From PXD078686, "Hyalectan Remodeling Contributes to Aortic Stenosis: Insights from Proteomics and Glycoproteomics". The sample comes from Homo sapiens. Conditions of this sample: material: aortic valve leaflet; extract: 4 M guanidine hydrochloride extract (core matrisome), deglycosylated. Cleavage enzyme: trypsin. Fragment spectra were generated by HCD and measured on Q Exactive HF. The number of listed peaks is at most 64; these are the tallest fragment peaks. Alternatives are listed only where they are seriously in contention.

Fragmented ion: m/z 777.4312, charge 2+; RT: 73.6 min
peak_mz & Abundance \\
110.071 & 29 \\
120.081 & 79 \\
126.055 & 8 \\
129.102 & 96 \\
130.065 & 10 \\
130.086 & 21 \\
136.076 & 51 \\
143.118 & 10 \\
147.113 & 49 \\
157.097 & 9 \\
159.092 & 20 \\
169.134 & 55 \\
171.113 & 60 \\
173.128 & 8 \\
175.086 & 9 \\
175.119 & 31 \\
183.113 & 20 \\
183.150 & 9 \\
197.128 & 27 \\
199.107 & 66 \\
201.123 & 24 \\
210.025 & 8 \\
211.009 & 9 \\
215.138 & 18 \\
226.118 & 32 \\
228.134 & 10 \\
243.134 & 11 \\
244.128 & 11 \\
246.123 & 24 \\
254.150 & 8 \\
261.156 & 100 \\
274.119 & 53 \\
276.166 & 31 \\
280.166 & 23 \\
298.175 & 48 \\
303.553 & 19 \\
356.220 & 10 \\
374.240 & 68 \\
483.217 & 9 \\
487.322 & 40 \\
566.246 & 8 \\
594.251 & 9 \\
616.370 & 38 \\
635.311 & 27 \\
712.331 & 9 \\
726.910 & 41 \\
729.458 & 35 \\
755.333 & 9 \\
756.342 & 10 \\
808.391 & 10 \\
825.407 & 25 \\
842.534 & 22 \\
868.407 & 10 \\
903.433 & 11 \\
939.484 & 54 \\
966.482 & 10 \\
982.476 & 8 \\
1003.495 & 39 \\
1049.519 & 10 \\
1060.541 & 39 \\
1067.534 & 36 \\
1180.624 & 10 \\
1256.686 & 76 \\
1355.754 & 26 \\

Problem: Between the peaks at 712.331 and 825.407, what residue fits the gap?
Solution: Subtraction gives 113.076, which matches the residue mass of leucine or isoleucine (L/I) (113.084).

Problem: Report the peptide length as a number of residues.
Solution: Residues: 14.

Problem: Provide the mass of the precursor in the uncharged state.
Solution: A neutral mass of 1552.848 Da follows from (m/z − 1.00728) × 2.

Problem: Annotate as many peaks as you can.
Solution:
147.113	y1
261.156	y2
374.240	y3
487.322	y4
616.370	y5
729.458	y6
842.534	y7
1256.686	y11
1355.754	y12
726.910	y13^2
199.107	b2
298.175	b3
712.331	b7
825.407	b8
1067.534	b10
1180.624	b11
129.102	y1-H2O
130.086	y1-NH3
244.128	y2-NH3
280.166	b3-H2O
566.246	b6-H2O
808.391	b8-NH3
1049.519	b10-H2O
171.113	a2
157.097	internal VG
169.134	internal PV-CO
197.128	internal PV
215.138	internal LE-CO
228.134	internal LN
243.134	internal LE
254.150	internal PVG
356.220	internal LLE
483.217	internal PVGND

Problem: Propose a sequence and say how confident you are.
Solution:
- TPVGNDQLLEILNK: almost certain, 99%

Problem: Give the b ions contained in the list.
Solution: b2, b3, b7, b8, b10 and b11.